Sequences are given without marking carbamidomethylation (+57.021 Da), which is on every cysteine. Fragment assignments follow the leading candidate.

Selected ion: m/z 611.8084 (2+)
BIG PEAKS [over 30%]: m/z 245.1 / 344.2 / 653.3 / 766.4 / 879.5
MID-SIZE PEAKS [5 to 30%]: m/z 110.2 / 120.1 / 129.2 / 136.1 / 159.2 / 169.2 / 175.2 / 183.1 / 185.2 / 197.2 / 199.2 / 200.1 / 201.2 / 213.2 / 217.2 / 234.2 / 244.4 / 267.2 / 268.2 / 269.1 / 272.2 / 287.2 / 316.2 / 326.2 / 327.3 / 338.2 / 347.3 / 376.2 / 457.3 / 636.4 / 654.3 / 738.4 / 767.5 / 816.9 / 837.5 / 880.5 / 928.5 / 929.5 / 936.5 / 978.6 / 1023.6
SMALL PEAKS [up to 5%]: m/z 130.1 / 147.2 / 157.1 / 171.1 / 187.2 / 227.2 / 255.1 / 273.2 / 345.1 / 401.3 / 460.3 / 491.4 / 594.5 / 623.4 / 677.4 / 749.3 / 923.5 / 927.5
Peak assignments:
y1: 175.2
y4: 653.3
y5: 766.4
y6: 879.5
y7: 978.6
b2: 245.1
b3: 344.2
b4: 457.3
y1-H2O: 157.1
y2-NH3: 376.2
y4-NH3: 636.4
b2-H2O: 227.2
b3-H2O: 326.2
a2: 217.2
a3: 316.2
imm. Y: 136.1
y4 isotope: 654.3
y5 isotope: 767.5
y6 isotope: 880.5
Peptide call: DEVILPYW[+31.9898]R
ID confidence: 90%
Calculated monoisotopic mass: 1221.6030 Da
Bonds covered: 5 of 8
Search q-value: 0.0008
Measured neutral mass: 1221.602 Da
Residues the ladder does not order: D1-E2, P6-W8

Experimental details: Origin (species): Salmonella phage SPN3US. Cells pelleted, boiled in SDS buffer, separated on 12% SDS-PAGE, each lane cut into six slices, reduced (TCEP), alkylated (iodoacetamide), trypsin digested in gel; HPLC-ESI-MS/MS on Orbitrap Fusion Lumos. The sample: material: cells; medium: M9CA medium with glucose. Protein digestion was performed with trypsin. MS instrument: Orbitrap Fusion Lumos. MS2 resolution: low (0.5 m/z tolerance).